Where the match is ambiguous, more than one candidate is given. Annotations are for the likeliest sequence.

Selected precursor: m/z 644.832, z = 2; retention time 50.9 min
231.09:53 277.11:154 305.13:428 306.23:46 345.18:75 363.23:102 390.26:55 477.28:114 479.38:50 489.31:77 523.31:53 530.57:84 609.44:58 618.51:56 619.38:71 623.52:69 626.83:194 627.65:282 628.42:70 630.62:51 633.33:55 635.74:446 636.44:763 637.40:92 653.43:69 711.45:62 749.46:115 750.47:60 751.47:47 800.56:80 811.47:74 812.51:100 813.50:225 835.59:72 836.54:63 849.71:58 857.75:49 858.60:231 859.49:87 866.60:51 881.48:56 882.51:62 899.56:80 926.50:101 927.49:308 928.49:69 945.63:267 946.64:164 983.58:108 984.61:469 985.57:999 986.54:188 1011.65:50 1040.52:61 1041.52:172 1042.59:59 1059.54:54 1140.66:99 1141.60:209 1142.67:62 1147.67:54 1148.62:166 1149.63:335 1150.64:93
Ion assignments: 390.26 y3; 489.31 y4; 523.31 b5-NH3; 530.57 y9++; 618.51 y5-H2O; 619.38 y5-NH3; 635.74 parent-H2O++; 636.44 y5; 637.40 y5 isotope; 653.43 b6; 749.46 y6; 750.47 y6 isotope; 800.56 b7; 881.48 b8-H2O; 882.51 b8-NH3; 899.56 b8; 945.63 y8; 946.64 y8 isotope; 1011.65 b9-NH3; 1059.54 y9
Matches: {"DNNPVIFVENK": 0.99}
Modifications: none
Formula: C57H89N15O19
Monoisotopic mass: 1287.6459 Da
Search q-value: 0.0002
Observed mass: 1287.649 Da

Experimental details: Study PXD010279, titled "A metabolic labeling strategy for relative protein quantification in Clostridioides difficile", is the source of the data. The sample was taken from Clostridioides difficile 630. Digestion protease: trypsin. The instrument was LTQ Orbitrap Velos, and the fragmentation method was CID. Expect fragment mass errors of up to 0.5 m/z.